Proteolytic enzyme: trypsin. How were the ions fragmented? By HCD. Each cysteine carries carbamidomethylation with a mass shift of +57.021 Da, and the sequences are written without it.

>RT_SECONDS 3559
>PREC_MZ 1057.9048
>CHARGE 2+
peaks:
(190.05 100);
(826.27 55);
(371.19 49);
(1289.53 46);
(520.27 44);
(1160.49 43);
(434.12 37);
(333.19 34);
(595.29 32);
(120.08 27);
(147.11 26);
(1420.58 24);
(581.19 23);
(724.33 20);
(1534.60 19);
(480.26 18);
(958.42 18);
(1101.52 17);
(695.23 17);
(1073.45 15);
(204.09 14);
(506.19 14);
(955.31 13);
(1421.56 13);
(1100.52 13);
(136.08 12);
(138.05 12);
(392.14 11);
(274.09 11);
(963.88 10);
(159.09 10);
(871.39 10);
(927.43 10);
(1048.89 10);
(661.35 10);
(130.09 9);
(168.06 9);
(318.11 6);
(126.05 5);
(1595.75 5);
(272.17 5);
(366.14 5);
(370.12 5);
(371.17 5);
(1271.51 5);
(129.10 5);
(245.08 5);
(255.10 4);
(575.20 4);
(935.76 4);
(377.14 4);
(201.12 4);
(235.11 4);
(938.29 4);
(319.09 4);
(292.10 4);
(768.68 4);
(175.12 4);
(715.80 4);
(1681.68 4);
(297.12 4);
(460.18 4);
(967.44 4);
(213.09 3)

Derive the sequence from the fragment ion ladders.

The 2+ precursor ion, m/z 1057.9048, has neutral mass 2113.795 Da.

y ladder from the C-terminus, baseline water + proton = 19.018:
y1 147.11: +128.09 = K
y2 333.19: +186.08 = W
y3 480.26: +147.07 = F
y4 595.29: +115.03 = D
y5 724.33: +129.04 = E
y6 871.39: +147.06 = F
y7 958.42: +87.03 = S
y8 1073.45: +115.03 = D
y9 1160.49: +87.04 = S
y10 1289.53: +129.04 = E
y11 1420.58: +131.05 = M
y13 1681.68: +261.10 = a gap, perhaps F + N
What is left from the last y ion to MH+: 433.12 = an unassigned stretch

b-ion ladder, read starting at the N-terminus, from a single proton (1.007):
b1 190.05: +189.04 = M(+15.99) with the terminal +42.01
b2 319.09: +129.04 = E
b3 434.12: +115.03 = D
b4 581.19: +147.07 = F
b5 695.23: +114.04 = N
b6 826.27: +131.04 = M
b7 955.31: +129.04 = E

The spectrum matches (ac)-M(ox)EDFNMESDSFEDFWK, whose calculated mass is 2113.792 Da.

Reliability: 99%
Assigned peaks:
120.08 F immonium
129.10 y(1)-18
130.09 y(1)-17
147.11 y(1)
159.09 W immonium
190.05 b(1)
235.11 internal-SF
245.08 internal-ED
255.10 b(2)-64
319.09 b(2)
333.19 y(2)
370.12 b(3)-64
377.14 internal-DFN
392.14 internal-EDF
434.12 b(3)
480.26 y(3)
506.19 internal-EDFN
581.19 b(4)
595.29 y(4)
695.23 b(5)
724.33 y(5)
826.27 b(6)
871.39 y(6)
938.29 b(7)-17
955.31 b(7)
958.42 y(7)
1048.89 prec-18(2+)
1073.45 y(8)
1160.49 y(9)
1271.51 y(10)-18
1289.53 y(10)
1420.58 y(11)
1534.60 y(12)
1681.68 y(13)